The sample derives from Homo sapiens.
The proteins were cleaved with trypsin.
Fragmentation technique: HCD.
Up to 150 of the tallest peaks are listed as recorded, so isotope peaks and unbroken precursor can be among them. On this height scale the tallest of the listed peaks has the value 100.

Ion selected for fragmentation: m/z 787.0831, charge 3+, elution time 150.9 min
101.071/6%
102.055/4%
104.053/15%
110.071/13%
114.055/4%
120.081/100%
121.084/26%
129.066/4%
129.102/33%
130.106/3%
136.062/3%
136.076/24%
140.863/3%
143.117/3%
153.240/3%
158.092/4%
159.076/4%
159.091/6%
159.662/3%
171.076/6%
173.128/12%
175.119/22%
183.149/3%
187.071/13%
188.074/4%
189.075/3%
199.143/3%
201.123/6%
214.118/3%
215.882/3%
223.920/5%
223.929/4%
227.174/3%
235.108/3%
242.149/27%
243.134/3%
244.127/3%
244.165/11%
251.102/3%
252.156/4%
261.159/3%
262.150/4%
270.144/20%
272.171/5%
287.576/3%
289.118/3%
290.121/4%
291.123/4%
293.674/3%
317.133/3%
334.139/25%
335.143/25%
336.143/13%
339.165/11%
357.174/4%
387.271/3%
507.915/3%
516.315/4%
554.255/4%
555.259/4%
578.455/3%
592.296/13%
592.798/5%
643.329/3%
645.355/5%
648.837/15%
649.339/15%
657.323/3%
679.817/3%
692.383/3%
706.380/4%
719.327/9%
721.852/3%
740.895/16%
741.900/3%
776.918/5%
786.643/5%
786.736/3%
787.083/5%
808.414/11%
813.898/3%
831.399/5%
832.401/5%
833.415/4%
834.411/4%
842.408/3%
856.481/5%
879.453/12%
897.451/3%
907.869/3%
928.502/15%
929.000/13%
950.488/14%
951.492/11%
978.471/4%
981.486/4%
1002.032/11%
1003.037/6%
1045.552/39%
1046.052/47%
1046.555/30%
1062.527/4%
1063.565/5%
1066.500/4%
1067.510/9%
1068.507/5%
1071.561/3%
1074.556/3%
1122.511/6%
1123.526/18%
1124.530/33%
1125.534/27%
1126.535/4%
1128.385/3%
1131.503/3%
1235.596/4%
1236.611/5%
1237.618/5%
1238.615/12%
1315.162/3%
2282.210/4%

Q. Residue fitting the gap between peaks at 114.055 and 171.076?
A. They sit 57.021 apart, and that matches glycine (G) (residue mass 57.021).

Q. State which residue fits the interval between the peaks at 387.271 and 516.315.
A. The spacing of 129.044 matches glutamate (E), whose residue mass is 129.043.

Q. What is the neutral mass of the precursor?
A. Subtract 1.00728 from the m/z and multiply the result by 3: 2358.227 Da.

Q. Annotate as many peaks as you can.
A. 175.12 [y(1) +R], 387.27 [y(3) +VI], 516.32 [y(4) +E], 645.36 [y(5) +E], 808.41 [y(6) +Y], 879.45 [y(7) +A], 950.49 [y(8) +A], 1063.57 [y(9) +L], 856.48 [y(14) 2+], 928.50 [y(16) 2+ +SG], 1002.03 [y(17) 2+ +F], 1045.55 [y(18) 2+ +S], 114.06 [b(1) +[+42.0106]-A], 171.08 [b(2) +G], 270.14 [b(3) +V], 357.17 [b(4) +S], 592.30 [b(11) 2+], 648.84 [b(12) 2+ +L], 740.90 [b(14) 2+ +LA], 158.09 [y(1)-NH3], 339.17 [b(4)-H2O], 978.47 [b(18)-NH3 2+], 242.15 [a(3)], 787.08 [prec 3+], 227.17 [int(LL)], 235.11 [int(SF)], 243.13 [int(LE)], 244.13 [int(GVS)], 102.06 [E immonium], 110.07 [H immonium], 120.08 [F immonium], 136.08 [Y immonium], 121.08 [F immonium iso1], 592.80 [b(11) 2+ iso1], 649.34 [b(12) 2+ iso1], 929.00 [y(16) 2+ iso1], 951.49 [y(8) iso1], 1046.05 [y(18) 2+ iso1], 1046.56 [y(18) 2+ iso2]

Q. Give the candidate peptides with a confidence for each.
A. [+42.0106]-AGVSFSGHRLELLAAYEEVIR
Match confidence: 99%